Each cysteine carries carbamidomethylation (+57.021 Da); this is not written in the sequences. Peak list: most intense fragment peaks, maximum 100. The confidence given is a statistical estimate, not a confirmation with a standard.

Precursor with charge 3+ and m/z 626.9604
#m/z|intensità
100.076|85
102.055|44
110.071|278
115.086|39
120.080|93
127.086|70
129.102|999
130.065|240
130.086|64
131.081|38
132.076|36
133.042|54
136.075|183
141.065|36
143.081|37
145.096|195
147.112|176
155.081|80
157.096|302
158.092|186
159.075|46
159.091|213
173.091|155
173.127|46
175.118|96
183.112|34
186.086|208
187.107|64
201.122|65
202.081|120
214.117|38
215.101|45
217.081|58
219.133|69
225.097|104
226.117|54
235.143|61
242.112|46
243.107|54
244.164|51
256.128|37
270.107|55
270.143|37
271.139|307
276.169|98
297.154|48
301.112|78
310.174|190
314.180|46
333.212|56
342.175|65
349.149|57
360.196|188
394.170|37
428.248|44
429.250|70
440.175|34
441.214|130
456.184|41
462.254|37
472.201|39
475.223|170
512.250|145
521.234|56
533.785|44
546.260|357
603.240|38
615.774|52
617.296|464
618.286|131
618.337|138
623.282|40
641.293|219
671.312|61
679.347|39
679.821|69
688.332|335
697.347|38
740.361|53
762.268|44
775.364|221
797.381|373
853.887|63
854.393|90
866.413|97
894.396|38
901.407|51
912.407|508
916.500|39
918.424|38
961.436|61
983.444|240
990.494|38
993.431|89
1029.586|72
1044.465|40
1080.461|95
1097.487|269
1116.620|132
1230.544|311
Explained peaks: 175.118 = y1, 360.196 = y3, 475.223 = y4, 546.260 = y5, 617.296 = y6, 688.332 = y7, 775.364 = y8, 961.436 = y9, 1230.544 = y12, 615.774 = y12^2+, 679.821 = y13^2+, 853.887 = y16^2+, 173.091 = b2, 521.234 = b5, 918.424 = b9, 158.092 = y1-NH3, 671.312 = y7-NH3, 155.081 = b2-H2O, 242.112 = b3-H2O, 901.407 = b9-NH3, 623.282 = b12-NH3^2+, 145.096 = a2, 214.117 = internal-AAA, 270.107 = internal-PGD, 301.112 = internal-ADN, 349.149 = internal-SNF, 456.184 = internal-PGDW, 120.080 = imm F, 159.091 = imm W, 854.393 = y16^2+ 13C
Putative peptide: ATSNFKPGDWSAAADNAR
Confidence in the match: confident, 99%
Also possible: nothing close
Modifications: none
Chemical formula: C80H119N25O28
Error: -3.3 ppm
Share of listed intensity explained: 33%
Backbone bonds with an ion: 11 of 17
Source protein: Metalloendopeptidase (LOC116303691, A0A6P8IRY5)
Order not fixed by the main ion series: A1-T2, S3-F5, P7-D9, N16-A17

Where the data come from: Sample organism: Actinia fragacea. Sample details: extract: SDT buffer protein extract, trypsin digest. Digestion was done with trypsin. Data were collected with HCD fragmentation on Q Exactive HF.